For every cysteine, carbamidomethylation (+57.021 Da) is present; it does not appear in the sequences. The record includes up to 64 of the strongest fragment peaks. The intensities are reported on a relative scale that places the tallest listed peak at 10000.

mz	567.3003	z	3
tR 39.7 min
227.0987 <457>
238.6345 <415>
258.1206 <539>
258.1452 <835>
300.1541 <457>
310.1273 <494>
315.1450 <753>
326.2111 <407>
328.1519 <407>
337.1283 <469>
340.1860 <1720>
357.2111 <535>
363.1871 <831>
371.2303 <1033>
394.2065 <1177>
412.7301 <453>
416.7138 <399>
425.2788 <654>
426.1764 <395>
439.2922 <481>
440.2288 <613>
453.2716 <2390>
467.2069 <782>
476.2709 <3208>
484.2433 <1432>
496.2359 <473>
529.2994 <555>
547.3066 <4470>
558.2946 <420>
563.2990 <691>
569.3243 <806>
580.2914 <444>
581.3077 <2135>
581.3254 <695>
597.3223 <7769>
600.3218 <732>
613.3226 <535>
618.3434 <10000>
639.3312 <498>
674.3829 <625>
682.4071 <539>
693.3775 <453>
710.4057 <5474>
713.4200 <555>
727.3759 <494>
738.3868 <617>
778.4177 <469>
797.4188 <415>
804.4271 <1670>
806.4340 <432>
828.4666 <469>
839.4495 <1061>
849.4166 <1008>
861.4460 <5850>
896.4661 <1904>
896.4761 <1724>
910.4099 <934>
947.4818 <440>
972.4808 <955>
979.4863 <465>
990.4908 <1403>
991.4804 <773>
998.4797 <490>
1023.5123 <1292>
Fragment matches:
363.1871 y3
476.2709 y4
547.3066 y5
618.3434 y6
804.4271 y7
861.4460 y8
990.4908 y9
258.1452 b2
484.2433 b4
597.3223 b5
710.4057 b6
839.4495 b7
896.4761 b8
529.2994 y5-H2O
394.2065 y7-NH3++
972.4808 y9-H2O
600.3218 y11-NH3++
467.2069 b4-NH3
580.2914 b5-NH3
693.3775 b6-NH3
440.2288 b8-NH3++
300.1541 LEG internal
315.1450 GWA internal
340.1860 PEI internal
453.2716 PEIL internal
639.3312 PEILEG internal
Sequence: KEPEILEGWAALSEK, very high, 99%
Chemical formula: C77H122N18O25 | Explained intensity: 70% | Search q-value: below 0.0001 | Source protein: Isoleucine--tRNA ligase (ileS, Q9AAA5) | Species: Caulobacter vibrioides | Measured neutral mass: 1698.879 Da | Order not shown by the fragments: K1-E2, P3-E4, S13-K15

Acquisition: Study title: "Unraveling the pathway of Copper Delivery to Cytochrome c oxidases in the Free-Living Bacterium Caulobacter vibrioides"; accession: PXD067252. Sample origin: Caulobacter vibrioides NA1000. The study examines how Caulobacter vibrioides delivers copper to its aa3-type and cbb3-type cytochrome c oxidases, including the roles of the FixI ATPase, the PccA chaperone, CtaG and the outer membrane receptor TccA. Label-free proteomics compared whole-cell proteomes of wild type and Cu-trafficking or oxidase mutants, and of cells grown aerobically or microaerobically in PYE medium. The enzyme used for digestion was trypsin. Instrument used: timsTOF Pro.